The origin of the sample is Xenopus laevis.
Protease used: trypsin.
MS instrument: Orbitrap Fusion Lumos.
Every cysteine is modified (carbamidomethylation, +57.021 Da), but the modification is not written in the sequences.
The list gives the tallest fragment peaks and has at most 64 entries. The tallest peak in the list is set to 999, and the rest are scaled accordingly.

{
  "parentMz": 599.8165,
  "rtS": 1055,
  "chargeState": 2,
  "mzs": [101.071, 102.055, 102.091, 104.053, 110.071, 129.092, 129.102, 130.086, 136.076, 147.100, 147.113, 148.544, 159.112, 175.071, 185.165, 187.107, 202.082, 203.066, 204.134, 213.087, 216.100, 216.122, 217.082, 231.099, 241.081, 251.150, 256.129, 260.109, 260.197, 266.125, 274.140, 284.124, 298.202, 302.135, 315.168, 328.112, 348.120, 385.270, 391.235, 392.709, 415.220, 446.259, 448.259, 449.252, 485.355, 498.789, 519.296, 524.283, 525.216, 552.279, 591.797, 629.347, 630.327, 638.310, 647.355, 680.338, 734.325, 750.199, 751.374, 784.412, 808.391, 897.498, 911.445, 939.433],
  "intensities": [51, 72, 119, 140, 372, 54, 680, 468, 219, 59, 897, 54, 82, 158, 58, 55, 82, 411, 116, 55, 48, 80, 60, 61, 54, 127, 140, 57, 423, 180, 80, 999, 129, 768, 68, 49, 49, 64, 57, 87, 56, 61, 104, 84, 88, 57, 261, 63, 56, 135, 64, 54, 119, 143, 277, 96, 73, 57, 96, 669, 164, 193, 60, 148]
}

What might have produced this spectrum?
DSVIHQAGMLK (confidence 0.99)

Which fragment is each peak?
147.113: y1, 260.197: y2, 391.235: y3, 448.259: y4, 519.296: y5, 647.355: y6, 784.412: y7, 392.709: y7++, 897.498: y8, 449.252: y8++, 498.789: y9++, 203.066: b2, 302.135: b3, 415.220: b4, 552.279: b5, 680.338: b6, 751.374: b7, 808.391: b8, 939.433: b9, 129.102: y1-H2O, 130.086: y1-NH3, 630.327: y6-NH3, 284.124: b3-H2O, 175.071: a2, 274.140: a3, 524.283: a5, 911.445: a9, 159.112: SV-CO internal, 187.107: SV internal, 251.150: IH internal, 260.109: AGM internal, 266.125: HQ internal, 101.071: immonium Q, 104.053: immonium M, 110.071: immonium H